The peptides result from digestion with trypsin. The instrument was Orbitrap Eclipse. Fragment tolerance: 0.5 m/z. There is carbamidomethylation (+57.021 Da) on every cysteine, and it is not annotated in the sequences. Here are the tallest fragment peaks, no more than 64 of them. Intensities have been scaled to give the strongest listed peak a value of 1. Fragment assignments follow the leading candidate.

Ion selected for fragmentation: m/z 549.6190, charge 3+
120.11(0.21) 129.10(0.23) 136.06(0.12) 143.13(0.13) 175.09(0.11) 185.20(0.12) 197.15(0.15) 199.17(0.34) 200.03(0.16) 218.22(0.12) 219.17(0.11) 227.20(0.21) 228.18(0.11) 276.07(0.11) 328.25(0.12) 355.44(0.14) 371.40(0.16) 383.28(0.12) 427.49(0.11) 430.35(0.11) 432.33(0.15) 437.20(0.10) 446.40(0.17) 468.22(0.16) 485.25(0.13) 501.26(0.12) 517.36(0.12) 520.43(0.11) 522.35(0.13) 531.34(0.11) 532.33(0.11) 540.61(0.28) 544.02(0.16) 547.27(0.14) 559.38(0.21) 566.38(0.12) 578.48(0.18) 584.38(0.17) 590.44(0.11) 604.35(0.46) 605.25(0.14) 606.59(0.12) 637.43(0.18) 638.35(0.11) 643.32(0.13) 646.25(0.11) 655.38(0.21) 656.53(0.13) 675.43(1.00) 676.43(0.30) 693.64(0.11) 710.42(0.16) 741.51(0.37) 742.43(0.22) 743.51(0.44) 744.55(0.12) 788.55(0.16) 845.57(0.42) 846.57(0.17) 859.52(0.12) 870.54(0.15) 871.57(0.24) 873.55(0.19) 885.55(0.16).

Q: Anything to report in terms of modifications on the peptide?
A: Reportable modification: yes; oxidation on M8.

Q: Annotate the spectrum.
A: 218.22 [y2 +AK], 446.40 [y4 +EV], 547.27 [y5 +T], 604.35 [y6 +G], 675.43 [y7 +A], 788.55 [y8 +I], 845.57 [y9 +G], 485.25 [b5], 584.38 [b6 +V], 655.38 [b7 +A], 859.52 [b9 +M(ox)G], 430.35 [b9++], 522.35 [b11++ +IA], 566.38 [b6-H2O], 637.43 [b7-H2O], 544.02 [precursor-H2O+++], 605.25 [y6 isotope], 676.43 [y7 isotope], 846.57 [y9 isotope]

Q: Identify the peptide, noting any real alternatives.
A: QADIGVAM(ox)GIAGTEVAK, very high, 99%

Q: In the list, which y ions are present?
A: y2, y4, y5, y6, y7, y8 and y9.

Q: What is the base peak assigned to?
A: It is y7 at m/z 675.43: the last 7 residues (AGTEVAK), charge 1+.

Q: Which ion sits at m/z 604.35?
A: That's y6 at m/z 604.35, in other words the last 6 residues (GTEVAK), charge 1+.

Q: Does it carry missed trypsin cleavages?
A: No missed cleavages.